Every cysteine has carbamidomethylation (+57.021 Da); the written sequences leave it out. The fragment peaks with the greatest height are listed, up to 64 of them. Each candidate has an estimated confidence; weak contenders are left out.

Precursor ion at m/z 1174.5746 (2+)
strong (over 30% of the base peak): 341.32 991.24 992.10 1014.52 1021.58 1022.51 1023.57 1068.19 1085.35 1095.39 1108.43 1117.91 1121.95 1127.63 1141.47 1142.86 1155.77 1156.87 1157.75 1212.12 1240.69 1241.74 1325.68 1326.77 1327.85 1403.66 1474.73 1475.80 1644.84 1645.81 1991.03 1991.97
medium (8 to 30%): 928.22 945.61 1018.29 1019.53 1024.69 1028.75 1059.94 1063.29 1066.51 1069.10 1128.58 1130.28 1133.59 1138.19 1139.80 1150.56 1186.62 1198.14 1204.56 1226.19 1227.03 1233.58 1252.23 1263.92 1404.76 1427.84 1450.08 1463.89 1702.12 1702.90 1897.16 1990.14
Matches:
* NVGAGM[Oxidation]TGGLAYLLDEDNSLPPK - very strong, 99%
Elemental formula: C101H162N26O36S; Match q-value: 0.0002; From protein: glutamate synthase (ferredoxin) (KP509_38G027700, A0A8T2Q2J3); Protein's organism: Ceratopteris richardii; Precursor neutral mass: 2347.135 Da
Annotated peaks:
1068.19: y21++
1127.63: y10
1474.73: y13
1240.69: y11
1014.52: y9
1108.43: b12
1117.91: y22++
1403.66: y12
1475.80: y13 iso1
1241.74: y11 iso1
341.32: y3
1645.81: y15 iso1
1644.84: y15
1404.76: y12 iso1
1128.58: y10 iso1
1990.14: b20-H2O or y19-NH3
1204.56: b13-NH3
1702.12: y16
945.61: b11

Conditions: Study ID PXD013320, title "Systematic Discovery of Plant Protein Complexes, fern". The sample comes from Ceratopteris richardii. Sample details: run type: fraction series; material: frond extract; extract: native extract, size exclusion chromatography. enzyme=trypsin. For these measurements the instrument was Orbitrap Fusion. Fragment m/z values are accurate only to about 0.5.